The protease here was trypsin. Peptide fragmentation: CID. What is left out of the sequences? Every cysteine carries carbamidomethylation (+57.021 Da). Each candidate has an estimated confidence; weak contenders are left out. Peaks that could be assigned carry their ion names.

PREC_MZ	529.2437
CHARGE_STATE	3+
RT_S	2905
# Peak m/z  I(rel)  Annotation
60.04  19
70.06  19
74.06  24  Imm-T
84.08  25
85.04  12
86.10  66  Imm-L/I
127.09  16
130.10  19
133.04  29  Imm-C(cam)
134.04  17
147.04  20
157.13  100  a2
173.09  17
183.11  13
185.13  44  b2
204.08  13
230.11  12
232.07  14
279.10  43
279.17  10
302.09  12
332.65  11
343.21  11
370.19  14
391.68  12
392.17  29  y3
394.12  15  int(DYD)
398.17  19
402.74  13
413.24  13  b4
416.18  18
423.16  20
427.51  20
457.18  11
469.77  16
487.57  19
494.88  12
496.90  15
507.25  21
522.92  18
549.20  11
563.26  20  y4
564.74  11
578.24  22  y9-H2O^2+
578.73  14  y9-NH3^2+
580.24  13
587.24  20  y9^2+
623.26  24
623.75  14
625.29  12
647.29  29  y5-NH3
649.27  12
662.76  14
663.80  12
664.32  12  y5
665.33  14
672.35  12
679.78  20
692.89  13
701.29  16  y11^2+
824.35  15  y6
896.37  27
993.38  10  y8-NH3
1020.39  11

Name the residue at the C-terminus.
That is arginine (R).

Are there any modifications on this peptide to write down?
Yes, it bears carbamylation on K10.

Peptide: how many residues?
The peptide is 13 residues long.

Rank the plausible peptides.
* ALLDYDACTK(+43.01)CGR	0.90

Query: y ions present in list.
y3, y4, y5, y6, y9 and y11.